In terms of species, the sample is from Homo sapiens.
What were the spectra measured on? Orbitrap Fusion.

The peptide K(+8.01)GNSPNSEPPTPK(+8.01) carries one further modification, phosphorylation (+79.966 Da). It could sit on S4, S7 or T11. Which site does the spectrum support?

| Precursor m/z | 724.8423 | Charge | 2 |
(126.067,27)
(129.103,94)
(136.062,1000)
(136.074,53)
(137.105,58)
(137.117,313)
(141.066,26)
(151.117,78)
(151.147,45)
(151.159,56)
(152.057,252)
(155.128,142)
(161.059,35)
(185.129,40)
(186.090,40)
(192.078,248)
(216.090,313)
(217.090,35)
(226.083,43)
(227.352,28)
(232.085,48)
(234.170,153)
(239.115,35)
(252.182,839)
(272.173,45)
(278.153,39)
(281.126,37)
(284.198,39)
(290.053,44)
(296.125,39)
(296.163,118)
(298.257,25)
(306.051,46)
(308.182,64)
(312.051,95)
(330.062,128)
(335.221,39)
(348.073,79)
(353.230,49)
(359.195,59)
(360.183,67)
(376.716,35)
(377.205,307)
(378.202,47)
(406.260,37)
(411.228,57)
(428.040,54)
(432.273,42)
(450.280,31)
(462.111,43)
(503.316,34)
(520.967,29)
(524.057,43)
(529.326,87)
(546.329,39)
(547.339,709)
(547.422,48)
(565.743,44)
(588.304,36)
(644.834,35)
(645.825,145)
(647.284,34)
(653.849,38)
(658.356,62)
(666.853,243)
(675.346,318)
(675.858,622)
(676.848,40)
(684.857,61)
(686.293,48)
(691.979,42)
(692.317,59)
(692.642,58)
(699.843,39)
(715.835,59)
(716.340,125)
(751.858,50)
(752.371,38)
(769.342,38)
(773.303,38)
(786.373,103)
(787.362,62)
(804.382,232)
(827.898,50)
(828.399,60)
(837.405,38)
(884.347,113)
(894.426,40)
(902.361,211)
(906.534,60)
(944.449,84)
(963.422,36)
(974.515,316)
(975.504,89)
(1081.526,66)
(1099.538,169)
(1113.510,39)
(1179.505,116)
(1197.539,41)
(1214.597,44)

site: S4 | peptide: K(+8.01)GNS(+79.97)PNSEPPTPK(+8.01). Take b6+ at 686.293 and y9+ at 974.515: this evidence fits S4 and not S7. It is S4, and not T11, that fits y5+ at 547.339, b8+ at 902.361 and y9+ at 974.515.

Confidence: 0.99
Annotation: y1-H2O+ (137.117), y1+ (155.128), y2-H2O+ (234.170), y2+ (252.182), PPT-H2O internal (278.153), PPT internal (296.163), b3+ (308.182), y3-H2O+ (335.221), y3+ (353.230), b4-H3PO4+ (377.205), b4-H3PO4+ iso1 (378.202), y4-H2O+ (432.273), y4+ (450.280), y5-H2O+ (529.326), y5+ (547.339), b6-H3PO4+ (588.304), y6-H2O+ (658.356), b7-H3PO4+ (675.346), prec-H3PO4++ (675.858), b6+ (686.293), prec-H2O++ (715.835), prec-NH3++ (716.340), b7+ (773.303), b8-H3PO4+ (804.382), b8-H2O+ (884.347), b8+ (902.361), y9+ (974.515), y9+ iso1 (975.504), b11-H3PO4+ (1099.538), b11-H2O+ (1179.505), b11+ (1197.539), y12-H3PO4+ (1214.597)